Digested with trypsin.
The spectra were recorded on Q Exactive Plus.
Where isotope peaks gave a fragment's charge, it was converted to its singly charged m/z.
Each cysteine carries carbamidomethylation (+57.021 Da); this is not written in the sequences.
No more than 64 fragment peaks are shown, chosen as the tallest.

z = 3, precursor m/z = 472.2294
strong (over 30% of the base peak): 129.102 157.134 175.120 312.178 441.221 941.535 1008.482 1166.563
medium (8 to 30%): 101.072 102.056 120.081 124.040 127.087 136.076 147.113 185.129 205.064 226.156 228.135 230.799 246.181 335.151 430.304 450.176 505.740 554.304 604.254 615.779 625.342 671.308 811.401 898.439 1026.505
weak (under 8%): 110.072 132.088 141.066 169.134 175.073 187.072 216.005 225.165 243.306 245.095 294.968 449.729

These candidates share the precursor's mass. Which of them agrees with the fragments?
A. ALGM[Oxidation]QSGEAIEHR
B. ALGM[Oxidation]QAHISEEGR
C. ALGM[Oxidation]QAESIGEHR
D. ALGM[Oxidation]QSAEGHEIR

A fits best. Matched b and y ion counts: 11 for A, 6 for B, 8 for C and 8 for D.

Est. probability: 0.99
Peak identities: immonium Q at 101.072, immonium E at 102.056, immonium H at 110.072, a2 at 157.134, y1 at 175.120, b2 at 185.129, internal GE at 187.072, internal GM[Oxidation] at 205.064, y2 at 312.178, y3 at 441.221, y8 2+ at 449.729, y4 at 554.304, y11 2+ at 615.779, y5 at 625.342, y7 at 811.401, y8 at 898.439, y9-H2O at 1008.482, y9 at 1026.505, y11-CH4SO at 1166.563